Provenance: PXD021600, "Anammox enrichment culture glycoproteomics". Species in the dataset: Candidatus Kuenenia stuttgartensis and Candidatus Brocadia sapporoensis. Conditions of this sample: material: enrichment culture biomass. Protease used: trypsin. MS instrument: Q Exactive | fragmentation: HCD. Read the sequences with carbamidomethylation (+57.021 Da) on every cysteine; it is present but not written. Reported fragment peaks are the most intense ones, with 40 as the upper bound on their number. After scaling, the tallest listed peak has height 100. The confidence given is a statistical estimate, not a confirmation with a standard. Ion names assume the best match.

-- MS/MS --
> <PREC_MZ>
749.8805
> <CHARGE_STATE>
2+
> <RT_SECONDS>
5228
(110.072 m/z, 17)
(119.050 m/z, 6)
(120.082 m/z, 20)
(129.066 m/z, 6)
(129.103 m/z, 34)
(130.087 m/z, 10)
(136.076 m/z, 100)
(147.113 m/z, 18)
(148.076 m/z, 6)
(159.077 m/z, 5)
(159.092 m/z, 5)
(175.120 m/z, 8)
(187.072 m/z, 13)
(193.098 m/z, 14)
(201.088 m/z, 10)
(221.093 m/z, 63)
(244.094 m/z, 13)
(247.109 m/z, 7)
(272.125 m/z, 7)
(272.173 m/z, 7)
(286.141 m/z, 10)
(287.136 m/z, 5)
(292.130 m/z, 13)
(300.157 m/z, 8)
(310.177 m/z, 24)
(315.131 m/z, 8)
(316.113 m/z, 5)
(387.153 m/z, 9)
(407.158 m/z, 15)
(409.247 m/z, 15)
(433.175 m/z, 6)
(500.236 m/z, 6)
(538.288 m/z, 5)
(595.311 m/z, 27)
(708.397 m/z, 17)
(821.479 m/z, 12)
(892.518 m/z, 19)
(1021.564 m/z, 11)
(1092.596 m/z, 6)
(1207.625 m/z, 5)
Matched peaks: 129.066 internal GA | 129.103 y1-H2O | 130.087 y1-NH3 | 136.076 imm. Y | 147.113 y1 | 159.077 internal AD-CO | 187.072 internal AD | 193.098 a2 | 201.088 internal AE | 221.093 b2 | 244.094 internal GAD | 272.125 internal AEA | 286.141 internal GEV | 292.130 b3 | 300.157 internal LGE | 310.177 y2 | 315.131 internal GADA | 316.113 internal DAE | 387.153 internal ADAE | 407.158 b4 | 409.247 y3 | 538.288 y4 | 595.311 y5 | 708.397 y6 | 821.479 y7 | 892.518 y8 | 1021.564 y9 | 1092.596 y10 | 1207.625 y11
Proposed sequence: YGADAEALLGEVYK
Est. probability: 99%
Formula: C68H103N15O23
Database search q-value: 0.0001
Residues the ladder does not order: Y1-G2